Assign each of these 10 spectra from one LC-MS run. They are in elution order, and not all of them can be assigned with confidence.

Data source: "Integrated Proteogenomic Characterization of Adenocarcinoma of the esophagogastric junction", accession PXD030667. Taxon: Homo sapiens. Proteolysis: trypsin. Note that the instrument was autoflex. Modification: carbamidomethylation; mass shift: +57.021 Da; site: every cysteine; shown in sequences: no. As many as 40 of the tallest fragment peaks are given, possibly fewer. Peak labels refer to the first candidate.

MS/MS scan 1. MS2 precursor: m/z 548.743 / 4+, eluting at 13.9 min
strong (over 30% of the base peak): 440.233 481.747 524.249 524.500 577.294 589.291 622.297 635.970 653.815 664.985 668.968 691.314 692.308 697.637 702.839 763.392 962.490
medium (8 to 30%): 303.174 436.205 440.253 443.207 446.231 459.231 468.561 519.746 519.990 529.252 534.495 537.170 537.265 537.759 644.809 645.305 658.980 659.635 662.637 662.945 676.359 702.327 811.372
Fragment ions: 589.291 is y10²⁺, 577.294 is y4, 691.314 is b6-H3PO4, 440.233 is y3, 481.747 is y8²⁺, 697.637 is y17³⁺, 524.500 is parent-H3PO4⁴⁺ isotope, 763.392 is y6, 622.297 is b5, 962.490 is y8, 653.815 is y11²⁺, 524.249 is parent-H3PO4⁴⁺, 702.327 is y12²⁺, 303.174 is y2, 468.561 is y12³⁺, 459.231 is b4, 446.231 is y7²⁺, 676.359 is y5, 537.265 is y9-NH3²⁺, 436.205 is y11³⁺, 645.305 is y11-NH3²⁺, 644.809 is y11-H2O²⁺
Call: TSNRYS[Phospho]PESQAQSVHHQR
Confidence in the match: probable, 95%

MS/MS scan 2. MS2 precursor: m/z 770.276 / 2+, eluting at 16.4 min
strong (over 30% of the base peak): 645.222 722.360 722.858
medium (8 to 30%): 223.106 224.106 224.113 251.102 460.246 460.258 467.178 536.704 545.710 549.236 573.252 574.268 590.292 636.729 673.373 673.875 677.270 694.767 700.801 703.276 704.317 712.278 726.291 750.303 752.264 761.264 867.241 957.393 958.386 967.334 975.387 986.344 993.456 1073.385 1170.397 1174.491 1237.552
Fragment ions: 645.222 is y11²⁺, 467.178 is b4, 761.264 is parent-H2O²⁺, 1073.385 is y9, 545.710 is y10-H3PO4²⁺, 1170.397 is b11-H3PO4, 251.102 is b2, 986.344 is y8, 636.729 is y11-NH3²⁺, 975.387 is y9-H3PO4, 223.106 is a2, 460.246 is y4, 704.317 is y6
Call: SYTDSS[Phospho]DDETSPR
Confidence in the match: probable, 90%
Other contenders: SYTDS[Phospho]SDDETSPR - outside chance, 5%
Localization is not certain.

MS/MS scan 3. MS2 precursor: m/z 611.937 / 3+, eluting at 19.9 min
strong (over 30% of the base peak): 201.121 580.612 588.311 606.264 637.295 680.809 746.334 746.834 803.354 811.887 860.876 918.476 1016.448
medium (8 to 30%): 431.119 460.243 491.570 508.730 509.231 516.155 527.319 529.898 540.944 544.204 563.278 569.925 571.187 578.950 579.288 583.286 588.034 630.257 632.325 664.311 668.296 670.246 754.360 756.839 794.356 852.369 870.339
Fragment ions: 860.876 is y15²⁺, 803.354 is y14²⁺, 1016.448 is y8, 680.809 is y12²⁺, 637.295 is y11²⁺, 746.834 is y13²⁺ isotope, 746.334 is y13²⁺, 588.311 is y11-H3PO4²⁺, 811.887 is y15-H3PO4²⁺, 918.476 is y8-H3PO4, 201.121 is a2, 606.264 is parent-NH3³⁺, 579.288 is parent-H3PO4³⁺, 509.231 is y8²⁺ isotope, 754.360 is y14-H3PO4²⁺, 508.730 is y8²⁺, 668.296 is y5, 794.356 is y14-H2O²⁺, 630.257 is b6-H2O, 544.204 is b5-NH3, 516.155 is internal-PNHS[Phospho]
Call: IDNMSSAVPNHS[Phospho]PEKK
Confidence in the match: probable, 90%

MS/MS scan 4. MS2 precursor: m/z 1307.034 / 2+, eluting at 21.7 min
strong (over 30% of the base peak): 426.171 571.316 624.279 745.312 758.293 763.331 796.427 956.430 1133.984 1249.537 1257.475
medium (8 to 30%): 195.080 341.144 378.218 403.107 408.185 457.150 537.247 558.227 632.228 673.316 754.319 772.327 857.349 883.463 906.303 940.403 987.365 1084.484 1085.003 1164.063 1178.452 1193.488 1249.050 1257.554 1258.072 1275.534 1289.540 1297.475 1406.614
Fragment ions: 745.312 is b7-H2O, 956.430 is b9-CH4SO, 763.331 is b7, 624.279 is y6, 632.228 is b6-H2O, 906.303 is y8, 537.247 is y5, 1084.484 is b10-CH4SO
Call: M[Oxidation]AQESSIQEQGVTSNTS[Phospho]DSESSSK
Confidence in the match: uncertain, 45%

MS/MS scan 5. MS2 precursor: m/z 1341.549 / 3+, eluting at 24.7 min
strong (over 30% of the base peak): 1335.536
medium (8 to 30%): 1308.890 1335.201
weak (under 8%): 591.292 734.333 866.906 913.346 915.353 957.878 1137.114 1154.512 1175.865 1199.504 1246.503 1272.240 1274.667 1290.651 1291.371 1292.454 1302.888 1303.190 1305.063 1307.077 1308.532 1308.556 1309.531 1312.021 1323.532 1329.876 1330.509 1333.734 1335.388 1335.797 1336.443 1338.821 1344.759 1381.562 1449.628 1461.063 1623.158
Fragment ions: 1335.536 is parent-NH3³⁺, 1335.201 is parent-H2O³⁺, 1308.890 is parent-H3PO4³⁺ isotope, 1308.556 is parent-H3PO4³⁺, 866.906 is b17²⁺
Call: QGEDLAHVQHPTGAGPHAQEEDSQEEEEEDEEAAS[Phospho]R with an M+1 precursor
Confidence in the match: outside chance, 20%
Other contenders: QGEDLAHVQHPTGAGPHAQEEDS[Phospho]QEEEEEDEEAASR with an M+1 precursor - outside chance, 15%; LPLPDDREDGELEEGELEDDGAEETQDTSGGPERS[Phospho]R - outside chance, 5%

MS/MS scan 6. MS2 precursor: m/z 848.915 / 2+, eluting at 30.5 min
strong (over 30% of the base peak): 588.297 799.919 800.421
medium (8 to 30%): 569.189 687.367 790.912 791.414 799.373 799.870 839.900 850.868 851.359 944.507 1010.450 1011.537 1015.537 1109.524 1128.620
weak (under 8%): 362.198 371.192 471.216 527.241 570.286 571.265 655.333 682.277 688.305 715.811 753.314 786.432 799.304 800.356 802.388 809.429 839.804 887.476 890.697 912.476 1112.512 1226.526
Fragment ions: 800.421 is parent-H3PO4²⁺ isotope, 799.919 is parent-H3PO4²⁺, 588.297 is y5, 1109.524 is b11, 687.367 is y6, 1011.537 is b11-H3PO4, 944.507 is y9, 1015.537 is y10, 1010.450 is b10, 569.189 is b5, 839.900 is parent-H2O²⁺, 1128.620 is y11, 682.277 is b6, 912.476 is b10-H3PO4, 753.314 is b7, 471.216 is b5-H3PO4, 362.198 is y3, 570.286 is y5-H2O, 786.432 is y7, 655.333 is b7-H3PO4, 571.265 is y5-NH3, 887.476 is y8
Call: KS[Phospho]TGDIAGTVVPETNK
Confidence in the match: favoured, 70%
Other contenders: KST[Phospho]GDIAGTVVPETNK - outside chance, 25%
Localization is not certain.

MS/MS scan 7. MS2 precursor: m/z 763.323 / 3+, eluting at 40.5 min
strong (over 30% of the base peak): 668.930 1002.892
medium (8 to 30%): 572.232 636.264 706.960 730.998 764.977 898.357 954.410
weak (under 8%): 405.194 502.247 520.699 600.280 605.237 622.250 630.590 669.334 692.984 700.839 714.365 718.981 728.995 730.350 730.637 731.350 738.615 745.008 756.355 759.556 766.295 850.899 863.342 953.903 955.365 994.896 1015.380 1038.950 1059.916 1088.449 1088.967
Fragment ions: 1002.892 is y17²⁺, 668.930 is y17³⁺, 502.247 is y4, 953.903 is y17-H3PO4²⁺, 863.342 is y7, 766.295 is y6, 1038.950 is y19-H3PO4²⁺, 405.194 is y3
Call: LGIPDENFEDHSAPPS[Phospho]PEEK
Confidence in the match: probable, 90%

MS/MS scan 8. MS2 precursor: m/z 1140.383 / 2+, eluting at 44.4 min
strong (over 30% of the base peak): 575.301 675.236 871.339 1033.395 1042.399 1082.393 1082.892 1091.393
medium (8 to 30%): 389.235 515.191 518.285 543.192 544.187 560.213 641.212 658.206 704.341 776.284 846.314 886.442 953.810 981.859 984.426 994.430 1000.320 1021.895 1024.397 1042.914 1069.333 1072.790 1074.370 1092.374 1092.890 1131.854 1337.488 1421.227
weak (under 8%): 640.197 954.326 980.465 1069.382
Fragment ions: 1091.393 is parent-H3PO4²⁺, 1082.892 is y18²⁺, 575.301 is y5, 871.339 is y7, 675.236 is b6, 658.206 is b6-NH3, 704.341 is y6, 776.284 is b7, 560.213 is b5, 1074.370 is y18-NH3²⁺, 984.426 is y8, 518.285 is y4, 1337.488 is y11, 1131.854 is parent-NH3²⁺, 1000.320 is b9, 389.235 is y3, 886.442 is y8-H3PO4, 543.192 is b5-NH3, 1069.333 is b10-H3PO4, 953.810 is y15²⁺
Call: DSGNWDTS[Phospho]GS[Phospho]ELS[Phospho]EGELEK
Confidence in the match: probable, 95%

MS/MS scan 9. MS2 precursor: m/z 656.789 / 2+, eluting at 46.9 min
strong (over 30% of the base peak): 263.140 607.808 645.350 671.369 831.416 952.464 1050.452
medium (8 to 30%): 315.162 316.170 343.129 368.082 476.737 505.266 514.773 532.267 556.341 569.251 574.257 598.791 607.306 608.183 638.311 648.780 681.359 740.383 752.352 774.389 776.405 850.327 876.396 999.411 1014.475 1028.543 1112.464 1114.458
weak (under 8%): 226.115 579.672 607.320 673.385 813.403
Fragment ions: 831.416 is y7, 645.350 is y5, 607.808 is parent-H3PO4²⁺ isotope, 569.251 is b6-H3PO4, 368.082 is b3, 774.389 is y6, 607.306 is parent-H3PO4²⁺, 532.267 is y4, 813.403 is y7-H2O
Call: ADT[Phospho]LGELDLER with an M+1 precursor
Confidence in the match: secure, 99%

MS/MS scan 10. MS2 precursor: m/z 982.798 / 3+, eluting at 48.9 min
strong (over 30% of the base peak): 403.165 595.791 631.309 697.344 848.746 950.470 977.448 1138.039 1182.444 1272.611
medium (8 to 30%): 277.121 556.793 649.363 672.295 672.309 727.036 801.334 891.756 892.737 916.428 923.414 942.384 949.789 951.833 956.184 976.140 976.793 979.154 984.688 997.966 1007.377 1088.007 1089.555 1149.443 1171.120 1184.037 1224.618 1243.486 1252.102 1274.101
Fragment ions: 1138.039 is y21²⁺, 403.165 is b4, 697.344 is y12²⁺, 1272.611 is y24²⁺, 672.295 is b7, 891.756 is y25³⁺, 976.793 is parent-H2O³⁺, 1088.007 is b22-H3PO4²⁺
Call: MAAEPTAPLSHSASSDPADRLS[Phospho]PFLAAR
Confidence in the match: uncertain, 60%